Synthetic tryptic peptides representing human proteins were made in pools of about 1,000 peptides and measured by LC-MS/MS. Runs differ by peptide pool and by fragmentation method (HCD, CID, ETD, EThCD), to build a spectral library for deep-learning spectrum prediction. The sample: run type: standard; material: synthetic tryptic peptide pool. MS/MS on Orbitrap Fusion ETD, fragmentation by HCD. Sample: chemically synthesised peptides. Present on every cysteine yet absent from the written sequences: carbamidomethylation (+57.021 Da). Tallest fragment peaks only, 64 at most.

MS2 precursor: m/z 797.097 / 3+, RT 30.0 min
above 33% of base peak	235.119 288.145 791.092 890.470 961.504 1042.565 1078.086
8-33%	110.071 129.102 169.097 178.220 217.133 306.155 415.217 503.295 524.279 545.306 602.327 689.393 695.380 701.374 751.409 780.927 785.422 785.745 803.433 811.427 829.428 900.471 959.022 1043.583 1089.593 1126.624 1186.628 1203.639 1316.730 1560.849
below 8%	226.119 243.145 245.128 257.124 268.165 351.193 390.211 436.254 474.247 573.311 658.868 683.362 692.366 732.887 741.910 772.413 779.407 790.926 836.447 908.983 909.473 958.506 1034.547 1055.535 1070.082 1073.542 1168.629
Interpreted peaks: 390.211 = y3, 503.295 = y4, 689.393 = y6, 803.433 = y7, 890.470 = y8, 961.504 = y9, 1089.593 = y10, 545.306 = y10++, 1203.639 = y11, 602.327 = y11++, 1316.730 = y12, 658.868 = y12++, 1560.849 = y14, 780.927 = y14++, 908.983 = y16++, 958.506 = y17++, 1042.565 = y19++, 695.380 = y19+++, 1078.086 = y20++, 1126.624 = y21++, 751.409 = y21+++, 235.119 = b2, 306.155 = b3, 474.247 = b5, 573.311 = b6, 701.374 = b7, 351.193 = b7++, 829.428 = b8, 415.217 = b8++, 1073.542 = b10, 1186.628 = b11, 245.128 = y2-NH3, 243.145 = y4-H2O++, 785.422 = y7-H2O, 772.413 = y14-NH3++, 836.447 = y15-NH3++, 900.471 = y16-NH3++, 288.145 = b3-H2O, 683.362 = b7-H2O, 811.427 = b8-H2O, 909.473 = b9-NH3, 1055.535 = b10-H2O, 1168.629 = b11-H2O, 741.910 = b14-NH3++, 791.092 = parent-H2O+++, 169.097 = PA internal, 226.119 = QP internal, 257.124 = QQ internal, 268.165 = PAV internal, 436.254 = PAPAV internal, 524.279 = PAVQQ internal, 110.071 = Imm-H
Peptide matches: {"HPAPAVQQPFINKASNSVLQSR": 0.99}
Chemical formula: C105H169N33O31
Theoretical neutral mass: 2388.2662 Da
Share of listed intensity explained: 89%
Bond coverage: 16 of 21
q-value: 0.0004